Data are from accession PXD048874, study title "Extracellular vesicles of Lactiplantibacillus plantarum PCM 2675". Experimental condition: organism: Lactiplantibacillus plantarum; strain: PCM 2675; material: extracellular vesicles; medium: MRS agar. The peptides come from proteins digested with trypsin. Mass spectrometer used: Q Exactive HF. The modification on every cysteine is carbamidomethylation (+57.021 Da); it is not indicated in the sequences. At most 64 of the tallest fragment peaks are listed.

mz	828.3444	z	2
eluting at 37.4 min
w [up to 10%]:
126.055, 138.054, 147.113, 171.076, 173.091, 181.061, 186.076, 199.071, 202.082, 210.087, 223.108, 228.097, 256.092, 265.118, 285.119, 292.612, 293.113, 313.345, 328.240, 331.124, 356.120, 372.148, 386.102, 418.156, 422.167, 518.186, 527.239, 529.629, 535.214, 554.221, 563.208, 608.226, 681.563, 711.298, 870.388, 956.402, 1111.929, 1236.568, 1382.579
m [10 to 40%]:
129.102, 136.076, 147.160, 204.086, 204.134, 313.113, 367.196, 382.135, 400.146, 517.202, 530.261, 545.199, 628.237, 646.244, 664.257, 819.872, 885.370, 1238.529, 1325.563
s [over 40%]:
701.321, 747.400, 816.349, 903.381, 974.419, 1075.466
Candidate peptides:
  ESGGSYTASN[+0.9840]GNYYGK	almost certain, 99%
Elemental formula: C70H98N18O29
Cleavages seen: 12 of 15
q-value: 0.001
Observed mass: 1654.674 Da
Order taken from the database: E1-G3, G11-N12
Identified fragments: 129.102 is y1-H2O, 136.076 is immonium Y, 147.113 is y1, 173.091 is internal TA, 199.071 is b2-H2O, 202.082 is internal SGG, 204.134 is y2, 256.092 is b3-H2O, 265.118 is internal YT, 313.113 is b4-H2O, 331.124 is b4, 367.196 is y3, 400.146 is b5-H2O, 418.156 is b5, 530.261 is y4, 563.208 is b6-H2O, 664.257 is b7-H2O, 701.321 is y6, 711.298 is y14-H2O++, 816.349 is y7, 885.370 is y8-H2O, 903.381 is y8, 956.402 is y9-H2O, 974.419 is y9, 1075.466 is y10, 1238.529 is y11, 1325.563 is y12, 1382.579 is y13